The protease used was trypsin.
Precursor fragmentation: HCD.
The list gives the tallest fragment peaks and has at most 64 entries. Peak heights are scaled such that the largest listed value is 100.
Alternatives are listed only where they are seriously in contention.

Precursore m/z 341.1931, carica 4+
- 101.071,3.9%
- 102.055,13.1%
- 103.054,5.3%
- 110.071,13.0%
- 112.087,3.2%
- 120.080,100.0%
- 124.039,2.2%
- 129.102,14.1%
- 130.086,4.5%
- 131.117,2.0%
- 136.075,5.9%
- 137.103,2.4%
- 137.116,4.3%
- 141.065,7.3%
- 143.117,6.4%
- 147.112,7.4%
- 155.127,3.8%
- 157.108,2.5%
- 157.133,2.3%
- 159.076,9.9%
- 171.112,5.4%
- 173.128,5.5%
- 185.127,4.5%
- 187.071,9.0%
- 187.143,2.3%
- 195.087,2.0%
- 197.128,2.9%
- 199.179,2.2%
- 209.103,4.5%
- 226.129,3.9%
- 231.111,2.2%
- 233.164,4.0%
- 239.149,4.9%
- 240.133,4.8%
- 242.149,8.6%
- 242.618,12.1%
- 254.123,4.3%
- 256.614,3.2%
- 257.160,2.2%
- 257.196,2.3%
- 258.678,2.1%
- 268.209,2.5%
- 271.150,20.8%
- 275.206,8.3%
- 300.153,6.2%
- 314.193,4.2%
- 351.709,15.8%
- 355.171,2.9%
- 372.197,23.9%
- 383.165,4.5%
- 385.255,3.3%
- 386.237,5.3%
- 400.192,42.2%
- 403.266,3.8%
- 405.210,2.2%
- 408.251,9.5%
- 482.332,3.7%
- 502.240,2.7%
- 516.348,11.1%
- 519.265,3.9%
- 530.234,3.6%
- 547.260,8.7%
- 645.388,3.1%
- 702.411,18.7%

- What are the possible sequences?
    RNEFLGELQKK 99%

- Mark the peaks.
  101.071 -> immonium Q, 102.055 -> immonium E, 112.087 -> immonium R-17, 120.080 -> immonium F, 129.102 -> y1-18, 130.086 -> y1-17, 143.117 -> int(LG-28), 147.112 -> y1, 159.076 -> int(GE-28), 171.112 -> int(LG), 187.071 -> int(GE), 242.149 -> int(LQ), 254.123 -> b2-17, 257.160 -> int(QK), 257.196 -> y2-18, 258.678 -> y4(2+), 271.150 -> b2, 275.206 -> y2, 300.153 -> int(LGE), 314.193 -> y5-18(2+), 351.709 -> y6(2+), 372.197 -> a3, 383.165 -> b3-17, 385.255 -> y3-18, 386.237 -> y3-17, 400.192 -> b3, 403.266 -> y3, 408.251 -> y7(2+), 516.348 -> y4, 519.265 -> a4, 530.234 -> b4-17, 547.260 -> b4, 645.388 -> y5, 702.411 -> y6

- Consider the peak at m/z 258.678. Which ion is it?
  The signal at m/z 258.678 corresponds to y4(2+), namely the last 4 residues (LQKK), charge 2+.

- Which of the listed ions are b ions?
  b2, b3 and b4.

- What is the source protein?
  Septin-6 (SEPTIN6, Q14141), residues 328 to 338 (shared; other genes: 1).

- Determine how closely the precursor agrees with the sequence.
  With a calculated m/z of 341.1939, the error comes to -2.2 ppm.